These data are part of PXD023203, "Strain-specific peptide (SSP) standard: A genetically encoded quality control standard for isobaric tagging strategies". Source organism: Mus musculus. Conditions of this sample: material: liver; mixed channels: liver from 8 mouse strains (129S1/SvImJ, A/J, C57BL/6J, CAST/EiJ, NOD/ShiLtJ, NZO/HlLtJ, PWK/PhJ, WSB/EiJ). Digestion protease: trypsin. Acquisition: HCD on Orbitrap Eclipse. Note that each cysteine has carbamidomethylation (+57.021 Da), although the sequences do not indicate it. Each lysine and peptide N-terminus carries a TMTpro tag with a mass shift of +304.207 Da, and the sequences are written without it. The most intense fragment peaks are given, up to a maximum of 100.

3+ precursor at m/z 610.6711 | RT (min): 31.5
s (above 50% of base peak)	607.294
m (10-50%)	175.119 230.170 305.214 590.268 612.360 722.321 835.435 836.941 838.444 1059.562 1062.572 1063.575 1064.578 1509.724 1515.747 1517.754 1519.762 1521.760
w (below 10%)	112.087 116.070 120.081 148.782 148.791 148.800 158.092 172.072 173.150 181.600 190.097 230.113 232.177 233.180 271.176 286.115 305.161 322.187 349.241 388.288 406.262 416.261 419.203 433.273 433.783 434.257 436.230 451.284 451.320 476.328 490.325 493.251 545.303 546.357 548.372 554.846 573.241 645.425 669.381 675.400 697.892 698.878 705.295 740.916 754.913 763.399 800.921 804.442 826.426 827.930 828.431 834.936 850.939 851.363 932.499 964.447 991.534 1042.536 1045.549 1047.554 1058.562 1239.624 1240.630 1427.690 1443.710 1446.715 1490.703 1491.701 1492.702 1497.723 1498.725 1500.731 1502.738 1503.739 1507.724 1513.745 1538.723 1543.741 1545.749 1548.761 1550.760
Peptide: EKIEDNGNFR
Confidence: firm
Modifications: only the fixed ones
Calculated monoisotopic mass: 1828.9929 Da
Precursor mass error: -0.8 ppm
Explained intensity: 37%
Bond coverage: 9 of 9
Neutral mass: 1828.991 Da
Order taken from the database: none
Fragment assignments: 112.09 imm R-NH3 | 120.08 imm F | 158.09 y1-NH3 | 175.12 y1 | 286.12 NGN internal | 305.16 y2-NH3 | 305.21 cleaved tag | 322.19 y2 | 406.26 a1 | 419.20 y3-NH3 | 433.78 b2(2+) | 434.26 b1 | 436.23 y3 | 490.33 b3(2+) | 493.25 y4 | 554.85 b4(2+) | 590.27 y5-NH3 | 607.29 y5 | 612.36 b5(2+) | 669.38 b6(2+) | 697.89 b7(2+) | 698.88 y9(2+) | 705.30 y6-NH3 | 722.32 y6 | 754.91 b8(2+) | 851.36 y7 | 964.45 y8